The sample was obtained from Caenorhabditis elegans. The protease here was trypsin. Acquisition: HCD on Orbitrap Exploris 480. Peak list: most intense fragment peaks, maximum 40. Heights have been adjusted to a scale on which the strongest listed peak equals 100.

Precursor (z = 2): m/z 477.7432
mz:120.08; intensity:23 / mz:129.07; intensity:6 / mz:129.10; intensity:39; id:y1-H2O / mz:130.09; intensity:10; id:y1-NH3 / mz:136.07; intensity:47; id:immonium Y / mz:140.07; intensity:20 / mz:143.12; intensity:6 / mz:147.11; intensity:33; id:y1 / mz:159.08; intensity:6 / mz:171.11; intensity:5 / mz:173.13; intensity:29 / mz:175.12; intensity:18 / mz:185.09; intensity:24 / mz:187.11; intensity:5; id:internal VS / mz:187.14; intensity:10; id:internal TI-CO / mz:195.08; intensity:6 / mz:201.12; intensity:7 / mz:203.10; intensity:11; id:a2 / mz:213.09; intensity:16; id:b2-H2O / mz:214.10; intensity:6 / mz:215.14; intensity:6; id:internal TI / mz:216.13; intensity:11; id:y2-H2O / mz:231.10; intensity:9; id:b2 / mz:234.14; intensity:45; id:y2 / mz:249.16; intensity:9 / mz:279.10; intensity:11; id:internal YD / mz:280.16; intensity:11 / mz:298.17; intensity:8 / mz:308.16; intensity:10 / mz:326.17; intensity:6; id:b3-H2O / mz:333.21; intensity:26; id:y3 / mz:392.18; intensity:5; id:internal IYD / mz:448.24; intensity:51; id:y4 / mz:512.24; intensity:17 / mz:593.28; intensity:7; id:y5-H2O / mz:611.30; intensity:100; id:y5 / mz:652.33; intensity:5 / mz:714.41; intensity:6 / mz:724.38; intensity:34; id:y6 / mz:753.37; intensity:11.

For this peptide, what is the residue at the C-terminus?
K = lysine.

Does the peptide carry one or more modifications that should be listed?
None.

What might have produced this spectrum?
ETIYDVSK (confidence 99%)

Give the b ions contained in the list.
b2.

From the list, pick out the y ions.
y1, y2, y3, y4, y5 and y6.